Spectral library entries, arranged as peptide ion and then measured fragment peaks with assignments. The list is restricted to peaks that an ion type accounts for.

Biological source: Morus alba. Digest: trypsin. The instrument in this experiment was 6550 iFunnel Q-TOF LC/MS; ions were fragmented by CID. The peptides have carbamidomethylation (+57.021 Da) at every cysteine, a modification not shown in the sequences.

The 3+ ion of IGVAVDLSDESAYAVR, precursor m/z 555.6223
[
[60.0427, 86] [immonium S]
[72.0782, 65] [immonium V]
[86.0957, 100] [immonium L/I]
[112.0849, 15] [immonium R-NH3]
[136.0735, 66] [immonium Y]
[159.0743, 25] [int(SA)]
[171.1098, 31] [b(2)+]
[175.1184, 29] [y(1)+]
[228.1311, 42] [int(GVA)]
[254.6506, 24] [y(4)++]
[257.1631, 15] [y(2)-NH3+]
[270.1766, 46] [b(3)+]
[274.1843, 22] [y(2)+]
[313.2183, 20] [a(4)+]
[316.1484, 34] [int(DLS)]
[327.1980, 15] [int(GVAV)]
[341.2124, 39] [b(4)+]
[345.2266, 81] [y(3)+]
[412.2863, 19] [a(5)+]
[440.2808, 42] [b(5)+]
[508.2857, 64] [y(4)+]
[537.3021, 19] [b(6)-H2O+]
[549.9415, 27] [parent-NH3+++]
[666.3561, 37] [y(6)+]
[668.3997, 26] [b(7)+]
[795.3860, 24] [y(7)+]
[999.4857, 38] [b(10)+]
]
Certainty: 0.99

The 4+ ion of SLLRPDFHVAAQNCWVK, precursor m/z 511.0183
[
[60.0443, 25] [a(1)+]
[72.0804, 82] [immonium V]
[84.0444, 60] [immonium Q-NH3]
[86.0969, 17] [immonium L/I]
[101.0709, 28] [immonium Q]
[110.0700, 15] [immonium H]
[129.1016, 14] [y(1)-H2O+]
[130.0843, 10] [y(1)-NH3+]
[133.0422, 19] [immonium C(cam)]
[147.1118, 42] [y(1)+]
[159.0921, 12] [immonium W]
[173.1284, 100] [a(2)+]
[201.1224, 22] [b(2)+]
[246.1824, 16] [y(2)+]
[271.1381, 8] [int(AAQ)]
[385.1818, 8] [int(AAQN)]
[432.2594, 18] [y(3)+]
[482.2705, 8] [int(LRPD)]
[483.7585, 8] [b(8)++]
[506.5050, 13] [parent-H2O++++]
[533.3029, 11] [b(9)++]
[568.8138, 34] [b(10)++]
[592.2876, 21] [y(4)+]
[604.3290, 16] [b(11)++]
[614.3152, 16] [y(15)+++]
[668.3625, 20] [b(12)++]
[706.3336, 33] [y(5)+]
]
Certainty: 0.99

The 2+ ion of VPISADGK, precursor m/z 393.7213
[
[70.0639, 19] [immonium P]
[72.0809, 16] [immonium V]
[197.1296, 8] [b(2)+]
[310.2129, 8] [b(3)+]
[344.1835, 100] [y(7)++]
[390.1985, 5] [y(4)+]
[477.2366, 27] [y(5)+]
[583.3112, 16] [b(6)+]
[687.3774, 19] [y(7)+]
]
Certainty: 0.90

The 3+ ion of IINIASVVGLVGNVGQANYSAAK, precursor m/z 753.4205
[
[72.0792, 100] [immonium V]
[74.0602, 18] [y(1)++]
[86.0955, 100] [immonium L/I]
[87.0542, 21] [immonium N]
[147.1105, 12] [y(1)+]
[172.0708, 20] [int(GN)]
[199.1776, 47] [a(2)+]
[227.1760, 14] [b(2)+]
[341.2130, 53] [b(3)+]
[376.2211, 13] [y(4)+]
[454.3011, 52] [b(4)+]
[525.3348, 15] [b(5)+]
[594.3576, 22] [b(6)-H2O+]
[653.3176, 21] [y(6)+]
[711.4402, 12] [b(7)+]
[724.3596, 32] [y(7)+]
[823.9438, 18] [y(17)++]
[909.4409, 90] [y(9)+]
[980.6196, 27] [b(10)+]
[1008.5306, 20] [y(10)+]
[1179.5728, 24] [y(12)+]
]
Certainty: 0.99